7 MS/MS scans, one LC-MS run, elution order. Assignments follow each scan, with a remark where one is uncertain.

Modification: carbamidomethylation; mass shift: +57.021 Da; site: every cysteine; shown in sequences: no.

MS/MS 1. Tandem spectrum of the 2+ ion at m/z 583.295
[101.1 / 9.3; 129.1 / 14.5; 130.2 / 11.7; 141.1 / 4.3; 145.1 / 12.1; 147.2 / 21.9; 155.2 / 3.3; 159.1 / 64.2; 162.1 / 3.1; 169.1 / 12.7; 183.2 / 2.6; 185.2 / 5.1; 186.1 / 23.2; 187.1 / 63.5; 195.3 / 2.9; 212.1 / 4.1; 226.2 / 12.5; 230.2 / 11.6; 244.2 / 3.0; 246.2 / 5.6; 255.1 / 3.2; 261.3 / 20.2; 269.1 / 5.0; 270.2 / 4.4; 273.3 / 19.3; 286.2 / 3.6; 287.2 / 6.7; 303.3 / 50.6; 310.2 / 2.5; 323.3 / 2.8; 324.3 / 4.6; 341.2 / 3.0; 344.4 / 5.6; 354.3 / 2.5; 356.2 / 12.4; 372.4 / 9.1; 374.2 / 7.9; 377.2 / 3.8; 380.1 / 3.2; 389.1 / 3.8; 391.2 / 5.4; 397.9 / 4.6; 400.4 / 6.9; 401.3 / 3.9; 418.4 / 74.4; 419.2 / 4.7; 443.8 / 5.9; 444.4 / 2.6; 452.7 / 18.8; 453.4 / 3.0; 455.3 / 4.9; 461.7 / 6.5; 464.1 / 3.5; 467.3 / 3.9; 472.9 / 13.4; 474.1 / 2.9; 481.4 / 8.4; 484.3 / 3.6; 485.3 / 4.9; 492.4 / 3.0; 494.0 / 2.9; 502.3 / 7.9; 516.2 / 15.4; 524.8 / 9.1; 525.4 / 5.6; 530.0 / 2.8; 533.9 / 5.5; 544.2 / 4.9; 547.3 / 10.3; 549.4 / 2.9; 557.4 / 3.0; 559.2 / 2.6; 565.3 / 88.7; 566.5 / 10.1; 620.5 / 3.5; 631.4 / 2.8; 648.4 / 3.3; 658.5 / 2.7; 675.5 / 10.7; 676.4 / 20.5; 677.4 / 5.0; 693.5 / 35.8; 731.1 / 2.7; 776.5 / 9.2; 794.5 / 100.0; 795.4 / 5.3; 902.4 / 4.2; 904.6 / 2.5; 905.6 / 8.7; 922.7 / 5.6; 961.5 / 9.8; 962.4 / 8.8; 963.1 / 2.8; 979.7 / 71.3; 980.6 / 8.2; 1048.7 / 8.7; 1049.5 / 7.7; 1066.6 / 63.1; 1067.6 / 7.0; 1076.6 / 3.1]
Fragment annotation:
| m/z | ion |
|---|---|
| 147.2 | y1 |
| 159.1 | a2 |
| 169.1 | b2-18 |
| 187.1 | b2 |
| 226.2 | b3-18 |
| 244.2 | b3 |
| 246.2 | y2 |
| 303.3 | y3 |
| 344.4 | a4 |
| 354.3 | b4-18 |
| 372.4 | b4 |
| 400.4 | y4-18 |
| 418.4 | y4 |
| 419.2 | y4 M+1 |
| 455.3 | b5-18 |
| 481.4 | y9-18^2 |
| 547.3 | y5-18 |
| 565.3 | y5 |
| 566.5 | y5 M+1 |
| 675.5 | y6-18 |
| 676.4 | y6-17 |
| 677.4 | y6-17 M+1 |
| 693.5 | y6 |
| 776.5 | y7-18 |
| 794.5 | y7 |
| 795.4 | y7 M+1 |
| 902.4 | b9-18 |
| 904.6 | y8-18 |
| 905.6 | y8-17 |
| 961.5 | y9-18 |
| 979.7 | y9 |
| 980.6 | y9 M+1 |
| 1066.6 | y10 |
| 1067.6 | y10 M+1 |
Potential peptides:
1. VSGQTQFN[+0.9840]GVK - 0.99
Explained intensity: 66%
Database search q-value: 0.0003

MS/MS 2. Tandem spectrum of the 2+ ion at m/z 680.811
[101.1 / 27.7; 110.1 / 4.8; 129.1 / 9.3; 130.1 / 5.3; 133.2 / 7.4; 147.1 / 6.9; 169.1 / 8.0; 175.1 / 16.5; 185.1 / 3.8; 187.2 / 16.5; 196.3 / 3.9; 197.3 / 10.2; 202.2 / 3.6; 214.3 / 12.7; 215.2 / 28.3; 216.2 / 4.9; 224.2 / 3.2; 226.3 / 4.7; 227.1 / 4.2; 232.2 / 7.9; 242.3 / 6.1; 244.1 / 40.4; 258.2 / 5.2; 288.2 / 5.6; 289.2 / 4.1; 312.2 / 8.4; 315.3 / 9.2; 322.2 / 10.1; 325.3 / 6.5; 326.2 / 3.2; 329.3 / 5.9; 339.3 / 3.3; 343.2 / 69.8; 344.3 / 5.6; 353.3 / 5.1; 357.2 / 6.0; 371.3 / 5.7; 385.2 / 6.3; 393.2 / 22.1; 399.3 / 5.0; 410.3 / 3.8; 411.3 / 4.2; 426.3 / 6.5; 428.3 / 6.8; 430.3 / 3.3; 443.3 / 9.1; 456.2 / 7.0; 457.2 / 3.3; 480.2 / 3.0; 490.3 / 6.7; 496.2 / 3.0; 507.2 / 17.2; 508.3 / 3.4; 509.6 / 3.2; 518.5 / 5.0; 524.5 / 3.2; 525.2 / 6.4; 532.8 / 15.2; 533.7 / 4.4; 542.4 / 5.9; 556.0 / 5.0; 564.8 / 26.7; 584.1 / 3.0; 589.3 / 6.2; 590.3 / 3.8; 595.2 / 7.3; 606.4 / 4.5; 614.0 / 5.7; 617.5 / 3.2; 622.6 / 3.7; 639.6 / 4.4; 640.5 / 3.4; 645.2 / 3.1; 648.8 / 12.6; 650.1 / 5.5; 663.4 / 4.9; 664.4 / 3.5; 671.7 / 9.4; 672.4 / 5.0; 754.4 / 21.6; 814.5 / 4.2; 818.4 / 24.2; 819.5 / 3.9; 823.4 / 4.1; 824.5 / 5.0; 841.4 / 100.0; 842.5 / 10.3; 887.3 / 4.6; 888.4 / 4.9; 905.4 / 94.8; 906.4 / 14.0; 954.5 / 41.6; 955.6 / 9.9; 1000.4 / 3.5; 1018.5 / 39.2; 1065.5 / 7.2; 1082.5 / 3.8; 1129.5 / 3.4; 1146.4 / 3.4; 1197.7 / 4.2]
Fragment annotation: no ion series assigned
Potential peptides: not identified

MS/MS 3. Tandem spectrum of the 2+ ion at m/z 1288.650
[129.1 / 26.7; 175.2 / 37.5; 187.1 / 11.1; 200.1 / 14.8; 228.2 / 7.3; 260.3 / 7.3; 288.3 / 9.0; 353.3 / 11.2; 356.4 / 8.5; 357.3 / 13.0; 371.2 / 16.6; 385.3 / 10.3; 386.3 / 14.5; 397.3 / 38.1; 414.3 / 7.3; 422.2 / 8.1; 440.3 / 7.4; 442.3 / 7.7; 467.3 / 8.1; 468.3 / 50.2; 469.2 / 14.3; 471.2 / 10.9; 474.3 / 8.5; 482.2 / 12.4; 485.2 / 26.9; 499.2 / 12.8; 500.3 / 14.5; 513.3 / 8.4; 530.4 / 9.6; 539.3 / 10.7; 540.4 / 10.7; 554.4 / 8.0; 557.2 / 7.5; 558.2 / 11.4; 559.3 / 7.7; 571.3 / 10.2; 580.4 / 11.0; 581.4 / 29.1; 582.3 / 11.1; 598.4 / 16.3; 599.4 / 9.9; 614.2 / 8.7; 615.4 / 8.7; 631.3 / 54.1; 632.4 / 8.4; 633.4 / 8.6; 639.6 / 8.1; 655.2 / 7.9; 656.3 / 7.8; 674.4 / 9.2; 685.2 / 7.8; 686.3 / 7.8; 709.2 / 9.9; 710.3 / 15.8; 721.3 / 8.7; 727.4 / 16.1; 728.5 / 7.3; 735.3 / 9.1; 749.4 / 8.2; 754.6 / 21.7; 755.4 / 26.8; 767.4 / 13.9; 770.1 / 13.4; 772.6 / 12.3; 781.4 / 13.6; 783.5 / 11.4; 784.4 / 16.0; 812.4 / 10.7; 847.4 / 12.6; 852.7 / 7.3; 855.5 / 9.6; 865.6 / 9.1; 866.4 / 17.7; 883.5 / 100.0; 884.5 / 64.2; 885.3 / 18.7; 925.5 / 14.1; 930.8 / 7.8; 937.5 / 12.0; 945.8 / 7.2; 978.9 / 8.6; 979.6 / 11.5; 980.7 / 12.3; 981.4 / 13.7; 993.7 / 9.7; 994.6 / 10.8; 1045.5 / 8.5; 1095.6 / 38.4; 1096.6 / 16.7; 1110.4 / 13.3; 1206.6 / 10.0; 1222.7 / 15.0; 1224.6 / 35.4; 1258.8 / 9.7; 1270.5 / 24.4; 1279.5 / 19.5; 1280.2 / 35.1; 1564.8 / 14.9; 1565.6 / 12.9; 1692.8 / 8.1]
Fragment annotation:
| m/z | ion |
|---|---|
| 175.2 | y1 |
| 200.1 | a2 |
| 228.2 | b2 |
| 288.3 | y2 |
| 357.3 | b3 |
| 386.3 | a4 |
| 397.3 | b4-17 |
| 414.3 | b4 |
| 467.3 | b5-18 |
| 468.3 | b5-17 |
| 469.2 | b5-17 M+1 |
| 485.2 | b5 |
| 530.4 | y4 |
| 580.4 | b6-18 |
| 581.4 | b6-17 |
| 582.3 | b6-17 M+1 |
| 598.4 | b6 |
| 631.3 | y5 |
| 632.4 | y5 M+1 |
| 710.3 | b7-17 |
| 727.4 | b7 |
| 767.4 | b8-17 |
| 784.4 | b8 |
| 855.5 | a9 |
| 865.6 | y7-18 or b9-18 |
| 866.4 | b9-17 |
| 883.5 | y7 or b9 |
| 994.6 | b10-17 |
| 1095.6 | y9 |
| 1096.6 | y9 M+1 |
| 1206.6 | b12-17 |
| 1224.6 | y23^2 |
| 1279.5 | prec-18^2 |
| 1564.8 | y14 |
| 1565.6 | y14 M+1 |
| 1692.8 | y15 or b17 |
Potential peptides:
1. QVEGALEGVKPDASVPDHDTELLR isolated at M+1 - 0.99
Explained intensity: 48%
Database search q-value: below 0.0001

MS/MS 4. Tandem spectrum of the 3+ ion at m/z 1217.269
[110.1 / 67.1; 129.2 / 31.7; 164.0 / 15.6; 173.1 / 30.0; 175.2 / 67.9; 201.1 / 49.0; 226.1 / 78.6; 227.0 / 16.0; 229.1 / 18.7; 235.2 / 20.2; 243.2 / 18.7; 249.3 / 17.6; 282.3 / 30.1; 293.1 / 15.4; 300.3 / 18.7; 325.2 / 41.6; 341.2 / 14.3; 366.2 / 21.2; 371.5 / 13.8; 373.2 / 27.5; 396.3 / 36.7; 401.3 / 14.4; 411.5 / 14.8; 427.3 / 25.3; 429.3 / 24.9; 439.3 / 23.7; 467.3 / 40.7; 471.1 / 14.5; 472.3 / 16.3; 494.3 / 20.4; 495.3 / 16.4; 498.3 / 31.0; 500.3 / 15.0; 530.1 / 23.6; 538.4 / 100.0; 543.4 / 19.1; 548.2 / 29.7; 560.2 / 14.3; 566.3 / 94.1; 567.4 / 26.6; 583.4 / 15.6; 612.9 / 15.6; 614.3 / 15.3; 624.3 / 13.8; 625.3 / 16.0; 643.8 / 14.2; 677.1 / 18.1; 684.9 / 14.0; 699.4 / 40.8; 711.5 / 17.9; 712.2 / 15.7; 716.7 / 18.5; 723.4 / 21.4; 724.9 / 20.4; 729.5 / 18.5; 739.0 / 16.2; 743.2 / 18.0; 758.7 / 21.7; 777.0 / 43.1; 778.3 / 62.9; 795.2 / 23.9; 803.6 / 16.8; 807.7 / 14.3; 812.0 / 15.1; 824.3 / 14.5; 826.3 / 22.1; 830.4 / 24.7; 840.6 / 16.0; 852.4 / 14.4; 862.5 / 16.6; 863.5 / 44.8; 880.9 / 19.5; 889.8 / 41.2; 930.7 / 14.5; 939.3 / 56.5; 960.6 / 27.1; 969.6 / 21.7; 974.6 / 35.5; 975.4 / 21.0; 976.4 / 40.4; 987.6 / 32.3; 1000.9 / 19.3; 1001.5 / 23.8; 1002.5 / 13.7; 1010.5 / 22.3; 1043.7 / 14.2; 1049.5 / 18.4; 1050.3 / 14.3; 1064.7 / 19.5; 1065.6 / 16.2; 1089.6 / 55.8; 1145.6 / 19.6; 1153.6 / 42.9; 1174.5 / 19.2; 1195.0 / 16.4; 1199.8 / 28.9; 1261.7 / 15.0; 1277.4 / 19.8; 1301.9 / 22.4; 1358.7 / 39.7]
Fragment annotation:
| m/z | ion |
|---|---|
| 110.1 | immonium H |
| 173.1 | a2 |
| 175.2 | y1 |
| 201.1 | b2 |
| 300.3 | b3 |
| 401.3 | a4 |
| 427.3 | y3 |
| 429.3 | b4 |
| 498.3 | y4 |
| 566.3 | b5 |
| 567.4 | b5 M+1 |
| 777.0 | b13^2 |
| 778.3 | b7 |
| 863.5 | y6 |
| 889.8 | b15^2 |
| 939.3 | b16^2 |
| 974.6 | b17^2 |
| 976.4 | y7 |
| 1010.5 | b18^2 |
| 1049.5 | y19^2 |
| 1089.6 | y8 |
| 1358.7 | y11 |
Potential peptides:
1. VTVEHPDKLEEKFPQVAATGDGPDIIFW[+31.9898]AHDR - 0.90
Explained intensity: 35%
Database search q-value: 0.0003

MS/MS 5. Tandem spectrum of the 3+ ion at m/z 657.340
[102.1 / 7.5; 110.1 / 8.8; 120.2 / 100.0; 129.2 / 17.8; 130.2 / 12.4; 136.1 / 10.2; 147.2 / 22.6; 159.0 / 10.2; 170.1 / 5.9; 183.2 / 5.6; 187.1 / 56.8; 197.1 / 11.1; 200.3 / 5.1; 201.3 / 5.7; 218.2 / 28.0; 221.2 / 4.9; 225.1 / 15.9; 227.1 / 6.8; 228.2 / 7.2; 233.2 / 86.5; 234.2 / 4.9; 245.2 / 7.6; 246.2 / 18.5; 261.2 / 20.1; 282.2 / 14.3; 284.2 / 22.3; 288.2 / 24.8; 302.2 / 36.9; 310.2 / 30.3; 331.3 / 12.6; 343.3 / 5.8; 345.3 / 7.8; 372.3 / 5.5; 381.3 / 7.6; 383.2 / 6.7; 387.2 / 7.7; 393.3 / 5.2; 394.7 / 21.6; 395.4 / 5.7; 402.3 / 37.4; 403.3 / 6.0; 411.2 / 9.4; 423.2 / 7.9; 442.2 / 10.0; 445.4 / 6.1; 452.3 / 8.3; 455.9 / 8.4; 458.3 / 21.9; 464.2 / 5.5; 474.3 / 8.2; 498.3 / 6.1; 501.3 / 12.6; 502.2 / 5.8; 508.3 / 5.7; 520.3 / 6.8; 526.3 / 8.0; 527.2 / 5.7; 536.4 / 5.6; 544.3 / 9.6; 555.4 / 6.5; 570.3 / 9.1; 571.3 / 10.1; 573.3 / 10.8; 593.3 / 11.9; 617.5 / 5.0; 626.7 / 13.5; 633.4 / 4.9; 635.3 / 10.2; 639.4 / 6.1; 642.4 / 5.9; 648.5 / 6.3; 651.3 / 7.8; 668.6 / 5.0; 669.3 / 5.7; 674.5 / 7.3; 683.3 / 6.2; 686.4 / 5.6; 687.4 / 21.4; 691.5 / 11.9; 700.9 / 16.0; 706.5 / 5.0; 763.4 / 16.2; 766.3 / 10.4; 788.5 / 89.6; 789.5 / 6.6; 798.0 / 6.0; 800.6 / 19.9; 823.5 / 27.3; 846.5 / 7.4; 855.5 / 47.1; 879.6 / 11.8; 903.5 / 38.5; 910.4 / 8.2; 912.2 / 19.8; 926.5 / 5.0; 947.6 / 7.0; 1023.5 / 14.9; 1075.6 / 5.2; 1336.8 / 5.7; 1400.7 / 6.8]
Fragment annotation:
| m/z | ion |
|---|---|
| 110.1 | immonium H |
| 120.2 | immonium F |
| 129.2 | y1-18 |
| 147.2 | y1 |
| 228.2 | y2-18 |
| 233.2 | a2 |
| 246.2 | y2 |
| 261.2 | b2 |
| 345.3 | y3 |
| 458.3 | y4 |
| 474.3 | y8^2 |
| 555.4 | y5-18 |
| 570.3 | b5 |
| 573.3 | y5 |
| 639.4 | a6 |
| 642.4 | b12^2 |
| 687.4 | y6 |
| 700.9 | y13^2 |
| 763.4 | b7-17 |
| 798.0 | y15^2 |
| 800.6 | y7 |
| 846.5 | y16-18^2 |
| 855.5 | y16^2 |
| 912.2 | y17^2 |
| 947.6 | y8 |
| 1023.5 | b10 |
| 1075.6 | y10 |
| 1400.7 | y13 |
Potential peptides:
1. FLN[+0.9840]GHPLDGAM[+15.9949]LNDLVVK - 0.98
Explained intensity: 38%
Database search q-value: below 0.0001

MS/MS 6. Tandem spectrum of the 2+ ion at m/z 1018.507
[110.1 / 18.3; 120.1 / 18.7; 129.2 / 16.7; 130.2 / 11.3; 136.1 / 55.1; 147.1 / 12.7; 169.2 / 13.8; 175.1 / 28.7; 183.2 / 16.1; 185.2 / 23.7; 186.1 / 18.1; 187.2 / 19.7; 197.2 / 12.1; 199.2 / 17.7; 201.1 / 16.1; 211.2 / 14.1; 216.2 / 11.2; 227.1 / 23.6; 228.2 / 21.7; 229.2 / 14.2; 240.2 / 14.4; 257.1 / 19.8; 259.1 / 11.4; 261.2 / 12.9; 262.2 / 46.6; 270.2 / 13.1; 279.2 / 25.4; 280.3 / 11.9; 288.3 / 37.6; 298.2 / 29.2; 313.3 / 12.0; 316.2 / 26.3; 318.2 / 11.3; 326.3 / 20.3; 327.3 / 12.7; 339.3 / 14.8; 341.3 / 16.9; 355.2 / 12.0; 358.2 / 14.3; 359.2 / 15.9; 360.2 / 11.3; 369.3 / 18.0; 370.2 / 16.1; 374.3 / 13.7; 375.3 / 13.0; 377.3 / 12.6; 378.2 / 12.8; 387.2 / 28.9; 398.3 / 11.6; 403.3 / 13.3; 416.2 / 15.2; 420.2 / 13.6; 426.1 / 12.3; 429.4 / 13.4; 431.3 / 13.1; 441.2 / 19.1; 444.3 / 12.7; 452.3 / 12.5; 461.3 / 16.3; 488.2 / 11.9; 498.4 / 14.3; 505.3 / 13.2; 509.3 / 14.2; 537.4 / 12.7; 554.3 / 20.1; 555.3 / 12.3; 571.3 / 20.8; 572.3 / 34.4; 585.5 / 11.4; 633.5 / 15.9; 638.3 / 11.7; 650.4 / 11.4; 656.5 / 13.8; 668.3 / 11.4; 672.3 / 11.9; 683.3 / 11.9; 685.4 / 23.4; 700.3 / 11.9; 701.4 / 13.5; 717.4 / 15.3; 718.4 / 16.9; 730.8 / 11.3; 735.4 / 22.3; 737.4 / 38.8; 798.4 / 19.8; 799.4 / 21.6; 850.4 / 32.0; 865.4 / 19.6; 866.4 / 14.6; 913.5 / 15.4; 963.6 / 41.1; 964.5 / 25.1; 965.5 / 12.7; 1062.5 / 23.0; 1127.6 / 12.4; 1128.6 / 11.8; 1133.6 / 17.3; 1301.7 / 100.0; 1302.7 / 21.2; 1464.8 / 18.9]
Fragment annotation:
| m/z | ion |
|---|---|
| 136.1 | immonium Y |
| 175.1 | y1 or a2 |
| 262.2 | y2 |
| 288.3 | a3 |
| 298.2 | b3-18 |
| 316.2 | b3 |
| 359.2 | a4 or y3-18 |
| 369.3 | b4-18 |
| 377.3 | y3 |
| 387.2 | b4 |
| 416.2 | a5 |
| 444.3 | b5 |
| 554.3 | b6-18 |
| 572.3 | b6 |
| 650.4 | y5 |
| 717.4 | b7-18 |
| 718.4 | b7-17 |
| 735.4 | b7 |
| 737.4 | y6 |
| 850.4 | y7 |
| 963.6 | y8 |
| 964.5 | y8 M+1 |
| 1062.5 | y9 |
| 1133.6 | y10 |
| 1301.7 | y12 |
| 1302.7 | y12 M+1 |
| 1464.8 | y13 |
Potential peptides:
1. N[+0.9840]SIAGQYPAAVILSCIDSR - 0.95
Explained intensity: 41%
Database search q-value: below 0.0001

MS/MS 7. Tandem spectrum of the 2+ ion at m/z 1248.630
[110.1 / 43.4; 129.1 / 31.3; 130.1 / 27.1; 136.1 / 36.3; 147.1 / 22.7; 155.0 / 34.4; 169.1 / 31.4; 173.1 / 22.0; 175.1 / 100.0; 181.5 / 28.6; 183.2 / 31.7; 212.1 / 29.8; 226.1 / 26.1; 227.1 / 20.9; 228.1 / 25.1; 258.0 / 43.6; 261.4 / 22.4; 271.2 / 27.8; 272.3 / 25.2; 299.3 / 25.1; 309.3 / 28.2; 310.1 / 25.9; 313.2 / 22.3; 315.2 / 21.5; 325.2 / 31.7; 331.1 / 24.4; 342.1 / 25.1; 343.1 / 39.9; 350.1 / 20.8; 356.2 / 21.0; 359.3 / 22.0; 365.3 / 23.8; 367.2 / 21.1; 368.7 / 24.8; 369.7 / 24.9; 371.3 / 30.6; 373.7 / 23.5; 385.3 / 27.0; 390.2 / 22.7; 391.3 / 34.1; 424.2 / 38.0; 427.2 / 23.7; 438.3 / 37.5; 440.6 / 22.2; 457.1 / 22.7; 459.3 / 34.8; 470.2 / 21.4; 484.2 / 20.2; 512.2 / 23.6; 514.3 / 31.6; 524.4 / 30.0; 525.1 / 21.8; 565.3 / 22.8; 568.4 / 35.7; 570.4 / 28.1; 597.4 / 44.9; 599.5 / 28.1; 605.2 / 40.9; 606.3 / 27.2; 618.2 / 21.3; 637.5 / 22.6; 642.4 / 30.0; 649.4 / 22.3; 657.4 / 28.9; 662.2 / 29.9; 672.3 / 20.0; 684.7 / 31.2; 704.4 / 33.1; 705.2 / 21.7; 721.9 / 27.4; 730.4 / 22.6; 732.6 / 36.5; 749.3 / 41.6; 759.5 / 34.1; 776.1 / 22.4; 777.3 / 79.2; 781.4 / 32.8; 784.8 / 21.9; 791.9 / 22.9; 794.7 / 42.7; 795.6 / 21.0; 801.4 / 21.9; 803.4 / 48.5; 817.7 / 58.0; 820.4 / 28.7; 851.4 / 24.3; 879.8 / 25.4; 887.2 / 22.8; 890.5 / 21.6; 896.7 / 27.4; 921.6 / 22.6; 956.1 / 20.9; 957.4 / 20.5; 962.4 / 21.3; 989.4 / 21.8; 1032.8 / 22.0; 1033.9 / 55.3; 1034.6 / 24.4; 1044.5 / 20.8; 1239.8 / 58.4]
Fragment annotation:
| m/z | ion |
|---|---|
| 110.1 | immonium H |
| 175.1 | y1 |
| 228.1 | b2 |
| 315.2 | b3 |
| 391.3 | y3 |
| 470.2 | b5-17 |
| 568.4 | b6-18 |
| 605.2 | y5 |
| 657.4 | b7 |
| 704.4 | y6 |
| 794.7 | b8 |
| 817.7 | y7 |
| 890.5 | b9-17 |
| 956.1 | y17^2 |
| 1032.8 | y9 |
| 1044.5 | b10 |
| 1239.8 | prec-18^2 |
Potential peptides:
1. QVSDGVAHIHASFN[+0.9840]NTIVTITDR - 0.80
2. QVSDGVAHIHASFNNTIVTITDR isolated at M+1 - 0.10

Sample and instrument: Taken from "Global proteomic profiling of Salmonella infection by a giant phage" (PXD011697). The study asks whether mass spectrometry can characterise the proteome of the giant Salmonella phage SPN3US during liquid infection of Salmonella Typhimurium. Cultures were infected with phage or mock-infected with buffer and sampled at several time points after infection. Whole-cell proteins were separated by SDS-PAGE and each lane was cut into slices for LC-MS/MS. Proteolysis was carried out with trypsin. Analysis was carried out on Orbitrap Fusion Lumos. MS2 resolution: low (0.5 m/z tolerance).